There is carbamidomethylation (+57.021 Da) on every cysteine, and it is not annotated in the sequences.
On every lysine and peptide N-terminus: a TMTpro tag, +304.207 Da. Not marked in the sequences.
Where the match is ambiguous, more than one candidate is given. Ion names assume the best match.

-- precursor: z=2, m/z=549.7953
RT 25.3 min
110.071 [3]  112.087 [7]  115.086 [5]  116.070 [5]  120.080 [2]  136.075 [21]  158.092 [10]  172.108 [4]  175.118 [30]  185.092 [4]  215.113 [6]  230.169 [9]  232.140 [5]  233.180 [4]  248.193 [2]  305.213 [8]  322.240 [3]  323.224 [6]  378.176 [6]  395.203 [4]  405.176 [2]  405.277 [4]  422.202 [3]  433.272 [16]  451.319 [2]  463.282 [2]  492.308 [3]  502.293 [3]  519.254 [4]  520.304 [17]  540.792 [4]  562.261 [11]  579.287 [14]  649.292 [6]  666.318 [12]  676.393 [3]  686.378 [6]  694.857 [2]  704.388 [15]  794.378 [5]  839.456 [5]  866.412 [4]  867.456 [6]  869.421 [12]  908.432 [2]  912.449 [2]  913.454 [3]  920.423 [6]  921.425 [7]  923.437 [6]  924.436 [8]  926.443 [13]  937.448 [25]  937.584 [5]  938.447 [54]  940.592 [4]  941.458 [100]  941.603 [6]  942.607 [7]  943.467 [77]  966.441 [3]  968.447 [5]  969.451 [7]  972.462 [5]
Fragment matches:
- y1, 175.118
- y2, 232.140
- y3, 395.203
- y5, 579.287
- y6, 666.318
- b1, 433.272
- b2, 520.304
- b4, 704.388
- b5, 867.456
- y1-NH3, 158.092
- y2-NH3, 215.113
- y3-NH3, 378.176
- y5-NH3, 562.261
- y6-NH3, 649.292
- b2-H2O, 502.293
- b4-H2O, 686.378
- a1, 405.277
- a2, 492.308
- a4, 676.393
- a5, 839.456
- parent-H2O^2, 540.792
- internal PSYG, 405.176
- R-NH3 immonium, 112.087
- Y immonium, 136.075
- intact tag, 305.213
Sequences that fit:
- QSPSYGR	confident
Elemental formula: C41[13C]7H76N12[15N]2O15; Share of listed intensity explained: 35%; Backbone bonds with an ion: 5 of 6; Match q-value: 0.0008; From protein: Hornerin (HRNR, Q86YZ3); Precursor neutral mass: 1097.576 Da

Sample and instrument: The sample was sourced from Homo sapiens. Digestion: trypsin. Fragment spectra were generated by HCD and measured on Orbitrap Exploris 480.